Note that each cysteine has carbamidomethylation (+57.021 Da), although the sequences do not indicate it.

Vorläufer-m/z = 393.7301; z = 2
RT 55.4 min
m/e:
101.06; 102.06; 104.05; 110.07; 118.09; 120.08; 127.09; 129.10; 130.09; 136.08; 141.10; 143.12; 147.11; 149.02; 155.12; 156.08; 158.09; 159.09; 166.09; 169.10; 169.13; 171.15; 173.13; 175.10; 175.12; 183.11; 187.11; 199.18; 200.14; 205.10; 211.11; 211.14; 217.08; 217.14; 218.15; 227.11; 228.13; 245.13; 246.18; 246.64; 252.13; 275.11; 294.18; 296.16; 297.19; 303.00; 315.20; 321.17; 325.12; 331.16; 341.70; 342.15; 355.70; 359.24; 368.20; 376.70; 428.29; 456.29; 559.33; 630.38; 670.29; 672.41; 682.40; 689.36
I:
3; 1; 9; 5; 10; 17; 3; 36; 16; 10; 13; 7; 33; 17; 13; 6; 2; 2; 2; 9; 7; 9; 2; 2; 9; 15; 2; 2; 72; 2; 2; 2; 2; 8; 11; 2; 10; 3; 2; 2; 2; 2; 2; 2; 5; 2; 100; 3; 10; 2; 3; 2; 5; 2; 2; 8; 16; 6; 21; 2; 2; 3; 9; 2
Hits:
- NLMIPAK, secure, 99%
Modifications: none
Mass error: -1.6 ppm
Bonds covered: 5 of 6
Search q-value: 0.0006
Peak assignments: 104.05 immonium M, 129.10 y1-H2O+, 130.09 y1-NH3+, 141.10 internal PA-CO, 147.11 y1+, 169.10 internal PA, 200.14 a2+, 211.11 b2-NH3+, 211.14 internal IP, 217.14 internal LM-CO, 218.15 y2+, 228.13 b2+, 245.13 internal LM, 297.19 y3-H2O+, 315.20 y3+, 342.15 b3-NH3+, 428.29 y4+, 559.33 y5+

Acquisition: enzyme=trypsin. These are HCD spectra acquired on Q Exactive HF.